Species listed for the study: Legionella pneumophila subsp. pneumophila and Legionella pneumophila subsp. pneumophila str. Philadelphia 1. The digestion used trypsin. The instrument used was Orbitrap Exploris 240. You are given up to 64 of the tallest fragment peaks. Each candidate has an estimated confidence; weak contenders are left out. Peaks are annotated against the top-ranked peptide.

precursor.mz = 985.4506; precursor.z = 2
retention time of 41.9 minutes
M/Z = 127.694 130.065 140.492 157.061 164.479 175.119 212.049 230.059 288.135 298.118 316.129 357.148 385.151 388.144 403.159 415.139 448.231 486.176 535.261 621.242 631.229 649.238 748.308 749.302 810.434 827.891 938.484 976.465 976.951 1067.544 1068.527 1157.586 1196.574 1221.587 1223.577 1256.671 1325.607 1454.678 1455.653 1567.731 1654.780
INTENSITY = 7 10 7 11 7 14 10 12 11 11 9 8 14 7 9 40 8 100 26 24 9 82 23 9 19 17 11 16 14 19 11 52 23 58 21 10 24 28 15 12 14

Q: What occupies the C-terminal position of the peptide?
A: R (arginine).

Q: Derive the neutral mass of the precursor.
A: 1968.887 Da, calculated as (m/z − 1.00728) × 2.

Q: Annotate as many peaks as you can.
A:
y1 +R 175.12
y4 +TQM 535.26
y6 +FK 810.43
y7 +Q 938.48
y8 +E 1067.54
y9 +E 1196.57
y10 +E 1325.61
y11 +E 1454.68
y12 +L 1567.73
y13 +S 1654.78
y13^2 827.89
b2 +EW 316.13
b3 +S 403.16
b2-H2O 298.12
b3-H2O 385.15
a2 288.14
p-H2O^2 976.47
p-NH3^2 976.95

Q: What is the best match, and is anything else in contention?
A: EWSLEEEEQFKTQMR (0.99)

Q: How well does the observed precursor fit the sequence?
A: Theoretical m/z = 985.4516, thus error = -1.1 ppm.

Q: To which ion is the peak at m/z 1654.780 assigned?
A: The ion y13 gives the peak at m/z 1654.780; it corresponds to the last 13 residues (SLEEEEQFKTQMR), charge 1+.

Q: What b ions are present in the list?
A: b2 and b3.